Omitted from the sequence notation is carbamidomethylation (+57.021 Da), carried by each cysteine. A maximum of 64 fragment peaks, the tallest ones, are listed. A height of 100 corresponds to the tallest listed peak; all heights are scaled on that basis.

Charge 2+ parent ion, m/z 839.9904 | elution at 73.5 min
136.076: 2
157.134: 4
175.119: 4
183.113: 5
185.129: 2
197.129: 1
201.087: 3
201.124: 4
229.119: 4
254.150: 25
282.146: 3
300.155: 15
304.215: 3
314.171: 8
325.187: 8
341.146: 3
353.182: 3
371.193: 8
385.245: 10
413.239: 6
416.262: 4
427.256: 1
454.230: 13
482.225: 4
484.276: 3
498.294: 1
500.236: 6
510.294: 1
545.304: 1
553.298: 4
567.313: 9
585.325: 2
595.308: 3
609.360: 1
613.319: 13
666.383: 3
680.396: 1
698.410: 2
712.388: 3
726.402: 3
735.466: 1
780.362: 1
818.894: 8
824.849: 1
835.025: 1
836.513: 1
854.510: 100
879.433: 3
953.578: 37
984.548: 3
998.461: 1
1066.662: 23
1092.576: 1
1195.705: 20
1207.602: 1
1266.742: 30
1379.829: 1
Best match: [Formyl]-ISAIAELVPVLEAVAR [0.55] / IS[Formyl]AIAELVPVLEAVAR [0.20]
Observed mass: 1677.966 Da
Fragment annotation for the leading candidate:
136.076: 2 [none]
157.134: 4 [internal-AI-CO]
175.119: 4 [y1]
183.113: 5 [none]
185.129: 2 [internal-AI]
197.129: 1 [internal-VP]
201.087: 3 [internal-AE]
201.124: 4 [a2]
229.119: 4 [b2]
254.150: 25 [none]
282.146: 3 [b3-H2O]
300.155: 15 [b3]
304.215: 3 [none]
314.171: 8 [internal-IAE]
325.187: 8 [none]
341.146: 3 [none]
353.182: 3 [none]
371.193: 8 [internal-EAVA]
385.245: 10 [a4]
413.239: 6 [b4]
416.262: 4 [y4]
427.256: 1 [internal-IAEL]
454.230: 13 [none]
482.225: 4 [none]
484.276: 3 [b5]
498.294: 1 [none]
500.236: 6 [none]
510.294: 1 [internal-PVLEA]
545.304: 1 [y5]
553.298: 4 [none]
567.313: 9 [none]
585.325: 2 [a6]
595.308: 3 [b6-H2O]
609.360: 1 [internal-PVLEAV]
613.319: 13 [b6]
666.383: 3 [none]
680.396: 1 [none]
698.410: 2 [a7]
712.388: 3 [none]
726.402: 3 [b7]
735.466: 1 [none]
780.362: 1 [none]
818.894: 8 [none]
824.849: 1 [none]
835.025: 1 [none]
836.513: 1 [none]
854.510: 100 [y8]
879.433: 3 [none]
953.578: 37 [y9]
984.548: 3 [none]
998.461: 1 [none]
1066.662: 23 [y10]
1092.576: 1 [none]
1195.705: 20 [y11]
1207.602: 1 [none]
1266.742: 30 [y12]
1379.829: 1 [y13]

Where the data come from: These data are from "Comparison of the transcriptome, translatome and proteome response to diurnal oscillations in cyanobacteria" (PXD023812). The sample was obtained from Synechocystis sp. PCC 6803 substr. GT-I. Experimental condition: strain: PCC 6803 substrain GT-I; material: cells; medium: BG-11; setting: turbidostat photobioreactor, artificial day-night light regime, 7% CO2. The enzyme used for digestion was trypsin. The measurements used Q Exactive HF as the mass spectrometer and HCD for fragmentation.